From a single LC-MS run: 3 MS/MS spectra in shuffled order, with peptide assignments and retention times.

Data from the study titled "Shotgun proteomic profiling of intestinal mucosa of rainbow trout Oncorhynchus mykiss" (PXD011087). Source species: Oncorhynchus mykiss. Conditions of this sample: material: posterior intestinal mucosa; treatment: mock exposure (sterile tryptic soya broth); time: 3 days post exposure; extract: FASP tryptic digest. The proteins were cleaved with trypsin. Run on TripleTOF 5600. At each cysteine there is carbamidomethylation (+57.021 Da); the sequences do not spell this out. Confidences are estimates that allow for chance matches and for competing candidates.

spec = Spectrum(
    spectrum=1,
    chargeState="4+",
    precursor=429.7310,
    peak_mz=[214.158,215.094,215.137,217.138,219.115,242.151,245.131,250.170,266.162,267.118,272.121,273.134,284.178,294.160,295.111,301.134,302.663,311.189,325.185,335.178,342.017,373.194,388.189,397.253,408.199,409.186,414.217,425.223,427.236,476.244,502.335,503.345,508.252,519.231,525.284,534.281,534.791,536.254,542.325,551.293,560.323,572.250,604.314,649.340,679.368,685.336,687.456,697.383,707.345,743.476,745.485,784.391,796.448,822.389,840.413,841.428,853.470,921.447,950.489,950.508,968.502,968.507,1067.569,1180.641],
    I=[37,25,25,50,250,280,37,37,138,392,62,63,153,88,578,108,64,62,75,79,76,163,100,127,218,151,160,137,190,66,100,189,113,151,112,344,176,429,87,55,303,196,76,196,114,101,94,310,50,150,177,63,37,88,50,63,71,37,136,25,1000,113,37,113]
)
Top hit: YMLQIVDGVHYIHK 99%
Assignments:
397.25 y3
560.32 y4
697.38 y5
796.45 y6
853.47 y7
427.24 y7++
968.50 y8
1067.57 y9
534.28 y9++
1180.64 y10
295.11 b2
408.20 b3
536.25 b4
649.34 b5
266.16 y2-H2O
950.49 y8-H2O
476.24 y8-NH3++
525.28 y9-H2O++
519.23 b4-NH3
267.12 a2
425.22 precursor-H2O++++
217.14 internal ML-CO
242.15 internal LQ
245.13 internal ML
373.19 internal MLQ
409.19 internal DGVH
414.22 internal HYI
Retention time: 57.2 min

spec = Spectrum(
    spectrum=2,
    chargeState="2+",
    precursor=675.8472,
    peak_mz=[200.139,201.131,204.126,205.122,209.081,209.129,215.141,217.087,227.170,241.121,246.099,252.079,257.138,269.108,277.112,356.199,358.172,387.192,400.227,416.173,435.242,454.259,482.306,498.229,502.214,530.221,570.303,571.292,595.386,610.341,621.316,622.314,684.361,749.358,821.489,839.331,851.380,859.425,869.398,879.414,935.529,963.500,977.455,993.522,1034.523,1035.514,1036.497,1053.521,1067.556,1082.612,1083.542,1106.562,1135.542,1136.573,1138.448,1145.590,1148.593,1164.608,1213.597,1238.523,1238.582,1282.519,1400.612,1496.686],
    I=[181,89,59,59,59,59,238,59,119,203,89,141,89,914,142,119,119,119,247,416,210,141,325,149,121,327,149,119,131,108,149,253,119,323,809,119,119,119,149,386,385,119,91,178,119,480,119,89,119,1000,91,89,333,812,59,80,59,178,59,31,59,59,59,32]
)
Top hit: MHFNPELPPLR 90%
Assignments:
482.31 y4
595.39 y5
821.49 y7
935.53 y8
1082.61 y9
610.34 y10++
269.11 b2
416.17 b3
530.22 b4
869.40 b7
851.38 b7-H2O
Retention time: 55.3 min

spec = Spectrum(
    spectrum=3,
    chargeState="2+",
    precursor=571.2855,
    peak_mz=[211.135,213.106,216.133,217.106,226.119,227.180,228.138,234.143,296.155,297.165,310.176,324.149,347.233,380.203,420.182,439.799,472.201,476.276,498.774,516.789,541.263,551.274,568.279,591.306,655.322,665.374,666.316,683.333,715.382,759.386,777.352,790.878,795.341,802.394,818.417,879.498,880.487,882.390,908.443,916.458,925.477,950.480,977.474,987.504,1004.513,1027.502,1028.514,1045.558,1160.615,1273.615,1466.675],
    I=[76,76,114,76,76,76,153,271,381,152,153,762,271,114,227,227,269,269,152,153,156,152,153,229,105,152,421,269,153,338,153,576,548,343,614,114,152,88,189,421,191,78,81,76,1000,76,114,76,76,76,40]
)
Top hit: HWNLDELSK 99%
Assignments:
234.14 y2
347.23 y3
476.28 y4
591.31 y5
296.16 y5++
818.42 y7
1004.51 y8
324.15 b2
551.27 b4
666.32 b5
795.34 b6
908.44 b7
216.13 y2-H2O
987.50 y8-NH3
420.18 b3-H2O
777.35 b6-H2O
977.47 b8-H2O
228.14 internal NL
Retention time: 47.0 min